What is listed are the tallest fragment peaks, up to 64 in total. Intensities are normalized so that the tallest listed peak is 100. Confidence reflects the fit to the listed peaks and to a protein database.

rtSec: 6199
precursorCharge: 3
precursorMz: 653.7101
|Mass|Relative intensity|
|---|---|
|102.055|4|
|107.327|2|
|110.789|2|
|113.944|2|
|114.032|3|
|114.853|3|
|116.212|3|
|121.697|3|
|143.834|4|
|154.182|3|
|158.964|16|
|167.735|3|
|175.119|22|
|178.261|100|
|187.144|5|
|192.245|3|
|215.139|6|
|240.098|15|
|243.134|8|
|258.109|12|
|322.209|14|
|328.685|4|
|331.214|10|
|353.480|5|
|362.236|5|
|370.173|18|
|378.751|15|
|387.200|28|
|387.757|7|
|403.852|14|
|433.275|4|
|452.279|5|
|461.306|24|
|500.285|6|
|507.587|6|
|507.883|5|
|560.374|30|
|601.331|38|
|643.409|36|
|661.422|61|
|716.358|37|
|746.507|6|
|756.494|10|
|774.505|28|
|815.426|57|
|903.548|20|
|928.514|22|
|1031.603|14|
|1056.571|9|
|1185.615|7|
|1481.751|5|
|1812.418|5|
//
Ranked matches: {"(+304.21)-GVVTIEQIVDTLPDR": "secure, 99%"}
Molecular formula: C80[13C]7H148N20[15N]2O28
Monoisotopic mass: 1958.1009 Da
Matched intensity: 68%
Bond coverage: 13 of 14
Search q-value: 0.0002
Protein: Polyunsaturated fatty acid 5-lipoxygenase (Alox5, P48999)
Location: 581-595
Order not shown by the fragments: P13-D14
Fragment annotation: immonium E 102.055, y1 175.119, int TI-CO 187.144, int TI 215.139, int EQ-H2O 240.098, int IE 243.134, int EQ 258.109, b1 362.236, y3-NH3 370.173, y3 387.200, b2 461.306, y4 500.285, b3 560.374, y5 601.331, b4-H2O 643.409, b4 661.422, y6 716.358, a5 746.507, b5-H2O 756.494, b5 774.505, y7 815.426, b6 903.548, y8 928.514, b7 1031.603, y9 1056.571, y10 1185.615

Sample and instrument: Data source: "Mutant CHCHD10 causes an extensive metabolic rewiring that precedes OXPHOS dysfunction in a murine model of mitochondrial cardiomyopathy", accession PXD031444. Sample source (organism): Mus musculus. The enzyme used for digestion was trypsin. Mass spectrometer Orbitrap Fusion Lumos, fragmentation HCD.